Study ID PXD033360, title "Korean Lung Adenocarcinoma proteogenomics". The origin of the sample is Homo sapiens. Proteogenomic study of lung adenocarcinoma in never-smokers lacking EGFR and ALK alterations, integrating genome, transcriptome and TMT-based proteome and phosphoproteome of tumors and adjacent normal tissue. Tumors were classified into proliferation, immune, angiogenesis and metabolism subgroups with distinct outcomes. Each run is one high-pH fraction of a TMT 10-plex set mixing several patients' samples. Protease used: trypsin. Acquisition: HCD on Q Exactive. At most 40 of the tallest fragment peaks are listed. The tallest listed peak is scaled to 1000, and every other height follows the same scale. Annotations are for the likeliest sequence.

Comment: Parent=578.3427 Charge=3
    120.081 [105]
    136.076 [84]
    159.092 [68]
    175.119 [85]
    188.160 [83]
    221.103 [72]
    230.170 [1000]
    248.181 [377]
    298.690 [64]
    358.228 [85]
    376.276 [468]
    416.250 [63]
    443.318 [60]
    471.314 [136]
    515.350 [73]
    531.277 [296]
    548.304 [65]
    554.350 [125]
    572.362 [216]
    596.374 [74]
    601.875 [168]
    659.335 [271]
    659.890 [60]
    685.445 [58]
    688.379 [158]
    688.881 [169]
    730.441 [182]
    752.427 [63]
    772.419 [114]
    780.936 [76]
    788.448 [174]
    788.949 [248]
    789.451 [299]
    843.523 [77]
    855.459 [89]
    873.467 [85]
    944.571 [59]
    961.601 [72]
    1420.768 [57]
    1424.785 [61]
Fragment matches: [(376.276, "y1"), (961.601, "y6"), (601.875, "y8^2"), (416.250, "b1"), (531.277, "b2"), (659.335, "b3"), (772.419, "b4"), (873.467, "b5"), (515.350, "y2-NH3"), (730.441, "y4-NH3"), (843.523, "y5-NH3"), (944.571, "y6-NH3"), (855.459, "b5-H2O"), (159.092, "Imm-W"), (230.170, "cleaved tag")]
Candidate: (+229.16)-WDQLTLSQRK(+229.16)
Assignment confidence: confident, 99%
Next best: none
Modifications: a TMT 6/10/11-plex tag on the N-terminus and a TMT 6/10/11-plex tag on K10
Molecular formula: C72[13C]8H131N19[15N]2O21
Monoisotopic mass: 1732.0037 Da
Matched intensity: 50%
Cleavages seen: 6 of 9
Order not shown by the fragments: L6-R9